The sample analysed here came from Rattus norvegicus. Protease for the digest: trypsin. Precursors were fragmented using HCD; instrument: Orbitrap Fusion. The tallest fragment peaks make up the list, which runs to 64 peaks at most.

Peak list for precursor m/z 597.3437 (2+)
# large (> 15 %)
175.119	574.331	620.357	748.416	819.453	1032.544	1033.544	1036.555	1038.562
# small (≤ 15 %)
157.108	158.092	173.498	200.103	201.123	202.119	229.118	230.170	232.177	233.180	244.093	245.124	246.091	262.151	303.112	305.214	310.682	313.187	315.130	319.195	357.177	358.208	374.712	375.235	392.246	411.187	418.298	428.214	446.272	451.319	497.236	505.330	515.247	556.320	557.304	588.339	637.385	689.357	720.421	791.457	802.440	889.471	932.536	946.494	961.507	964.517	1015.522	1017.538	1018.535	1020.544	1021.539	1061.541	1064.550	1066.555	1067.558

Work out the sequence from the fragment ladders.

A precursor at m/z 597.3437 with charge 2+ means a neutral mass of 1192.673 Da.

y ladder as read from the C-terminus, with water plus a proton (19.018) as the base:
y1 175.119: +156.101 = R
y2 262.151: +87.032 = S
y3 375.235: +113.084 = L/I
y4 446.272: +71.037 = A
y5 574.331: +128.059 = Q
y6 689.357: +115.026 = D
y7 802.440: +113.083 = L/I
Remainder from the last y ion to MH+: 391.24 = S with the terminal +304.21

Series: b; read from: N-terminus; start: a proton (1.007):
b1 392.246: +391.239 = S with the terminal +304.21
b2 505.330: +113.084 = L/I
b3 620.357: +115.027 = D
b4 748.416: +128.059 = Q
b5 819.453: +71.037 = A
b6 932.536: +113.083 = L/I
Whole peptide (MH+, less water) minus the last b ion: 243.13 = a gap that may be R + S (this step gives no order)

Spectrum assigned to [+304.2071]-SLDQAISR (calc. 1192.674 Da). The masses do not tell L from I, so that choice is not read from the ladders.

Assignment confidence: 99%
Peak assignments: 175.119: y1, 262.151: y2, 375.235: y3, 446.272: y4, 574.331: y5, 689.357: y6, 802.440: y7, 392.246: b1, 505.330: b2, 620.357: b3, 748.416: b4, 819.453: b5, 932.536: b6, 157.108: y1-H2O, 158.092: y1-NH3, 245.124: y2-NH3, 358.208: y3-NH3, 556.320: y5-H2O, 557.304: y5-NH3, 720.421: a4, 791.457: a5, 588.339: precursor-H2O^2+, 200.103: QA internal, 201.123: IS internal, 229.118: LD internal, 244.093: DQ internal, 313.187: QAI internal, 315.130: DQA internal, 357.177: LDQ internal, 428.214: LDQA internal, 305.214: whole tag